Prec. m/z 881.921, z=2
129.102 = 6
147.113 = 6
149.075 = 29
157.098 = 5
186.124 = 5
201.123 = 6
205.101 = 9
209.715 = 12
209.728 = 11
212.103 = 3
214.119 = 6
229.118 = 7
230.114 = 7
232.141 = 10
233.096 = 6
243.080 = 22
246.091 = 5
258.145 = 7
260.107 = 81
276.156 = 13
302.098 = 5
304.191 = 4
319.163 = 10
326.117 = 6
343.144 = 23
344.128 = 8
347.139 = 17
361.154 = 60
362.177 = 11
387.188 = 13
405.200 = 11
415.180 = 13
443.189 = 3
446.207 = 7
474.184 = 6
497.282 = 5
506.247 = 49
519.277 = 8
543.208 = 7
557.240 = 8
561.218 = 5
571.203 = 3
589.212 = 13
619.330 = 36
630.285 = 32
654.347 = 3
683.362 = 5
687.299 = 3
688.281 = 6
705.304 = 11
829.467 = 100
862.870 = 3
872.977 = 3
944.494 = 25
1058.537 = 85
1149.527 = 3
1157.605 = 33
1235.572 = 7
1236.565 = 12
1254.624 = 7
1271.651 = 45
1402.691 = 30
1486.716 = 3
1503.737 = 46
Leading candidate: MQTMNVNDPILTEEK
Probability: 99%
Lower-ranked matches: none
Modified residues: none
Chemical formula: C73H123N19O27S2
Intensity explained: 78%
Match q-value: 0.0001
Source protein: Nitrate transport protein NrtD (nrtD, P73449)
Location: 1-15
Taxon: Synechocystis sp.
Peak labels: 829.467 [y7], 1058.537 [y9], 260.107 [b2], 361.154 [b3], 506.247 [y4], 1503.737 [y13], 1271.651 [y11], 619.330 [y5], 1157.605 [y10], 1402.691 [y12], 944.494 [y8], 343.144 [b3-18], 243.080 [b2-17], 347.139 [TMN internal], 589.212 [b5-17], 276.156 [y2], 387.188 [y3-18], 405.200 [y3], 705.304 [b6], 205.101 [TM-28 internal], 344.128 [b3-17], 258.145 [y2-18], 1254.624 [y11-17], 230.114 [QT internal], 446.207 [TMNV internal], 129.102 [y1-18], 688.281 [b6-17], 147.113 [y1], 233.096 [TM internal], 474.184 [b4-18], 214.119 [NV internal], 186.124 [NV-28 internal], 683.362 [PILTEE internal], 246.091 [MN internal], 687.299 [b6-18], 443.189 [NVND internal], 212.103 [QT-18 internal], 1486.716 [y13-17]

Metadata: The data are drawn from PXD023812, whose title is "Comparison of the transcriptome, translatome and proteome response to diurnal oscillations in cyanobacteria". Biological source: Synechocystis sp. PCC 6803 substr. GT-I. Sample details: strain: PCC 6803 substrain GT-I; material: cells; medium: BG-11; setting: turbidostat photobioreactor, artificial day-night light regime, 7% CO2. Peptides were generated by digestion with trypsin. Run on Q Exactive HF, fragmented with HCD.